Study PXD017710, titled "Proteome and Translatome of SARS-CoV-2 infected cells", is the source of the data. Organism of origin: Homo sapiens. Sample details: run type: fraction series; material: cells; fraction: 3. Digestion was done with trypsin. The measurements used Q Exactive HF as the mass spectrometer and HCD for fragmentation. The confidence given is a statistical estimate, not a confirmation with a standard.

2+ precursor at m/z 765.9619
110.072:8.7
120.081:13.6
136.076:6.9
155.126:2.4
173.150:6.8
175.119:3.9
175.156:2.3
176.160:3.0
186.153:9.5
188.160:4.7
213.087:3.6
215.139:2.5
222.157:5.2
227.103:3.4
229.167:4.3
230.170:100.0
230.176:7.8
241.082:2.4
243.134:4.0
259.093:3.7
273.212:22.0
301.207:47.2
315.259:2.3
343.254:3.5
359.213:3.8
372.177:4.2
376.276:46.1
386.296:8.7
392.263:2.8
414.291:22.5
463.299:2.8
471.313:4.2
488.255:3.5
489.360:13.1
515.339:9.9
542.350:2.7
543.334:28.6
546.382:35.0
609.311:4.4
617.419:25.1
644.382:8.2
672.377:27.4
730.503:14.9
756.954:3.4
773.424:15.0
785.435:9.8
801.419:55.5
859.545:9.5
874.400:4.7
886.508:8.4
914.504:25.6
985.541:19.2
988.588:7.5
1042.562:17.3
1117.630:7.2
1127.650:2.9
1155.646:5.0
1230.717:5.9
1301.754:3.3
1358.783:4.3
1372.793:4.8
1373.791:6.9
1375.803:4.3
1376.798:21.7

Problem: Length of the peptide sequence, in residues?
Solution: Number of residues: 10.

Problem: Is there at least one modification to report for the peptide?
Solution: Yes, a TMT 6/10/11-plex tag on the N-terminus and a TMT 6/10/11-plex tag on K10.

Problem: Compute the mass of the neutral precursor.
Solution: The expression (m/z − 1.00728) × 2 evaluates to 1529.909 Da.

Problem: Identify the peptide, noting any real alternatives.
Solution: (tmt)-ALEEELAGLK(tmt) [99%]

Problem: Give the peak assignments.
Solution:
| m/z | ion |
|---|---|
| 215.139 | internal-LE-CO |
| 230.170 | intact tag |
| 241.082 | internal-EE-H2O |
| 243.134 | internal-LE |
| 259.093 | internal-EE |
| 273.212 | a1 |
| 301.207 | b1 |
| 372.177 | internal-LEE |
| 376.276 | y1 |
| 386.296 | a2 |
| 414.291 | b2 |
| 489.360 | y2 |
| 515.339 | a3 |
| 543.334 | b3 |
| 546.382 | y3 |
| 617.419 | y4 |
| 644.382 | a4 |
| 672.377 | b4 |
| 730.503 | y5 |
| 756.954 | prec-H2O 2+ |
| 773.424 | a5 |
| 801.419 | b5 |
| 859.545 | y6 |
| 886.508 | a6 |
| 914.504 | b6 |
| 985.541 | b7 |
| 988.588 | y7 |
| 1042.562 | b8 |
| 1117.630 | y8 |
| 1127.650 | a9 |
| 1155.646 | b9 |
| 1230.717 | y9 |

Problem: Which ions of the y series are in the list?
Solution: y1, y2, y3, y4, y5, y6, y7, y8 and y9.

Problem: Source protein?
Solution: Structural maintenance of chromosomes protein 2 (SMC2, O95347), residues 697 to 706.

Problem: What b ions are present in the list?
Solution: b1, b2, b3, b4, b5, b6, b7, b8 and b9.

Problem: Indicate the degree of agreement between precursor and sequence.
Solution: Calculation gives m/z 765.9608, hence an error of +1.4 ppm.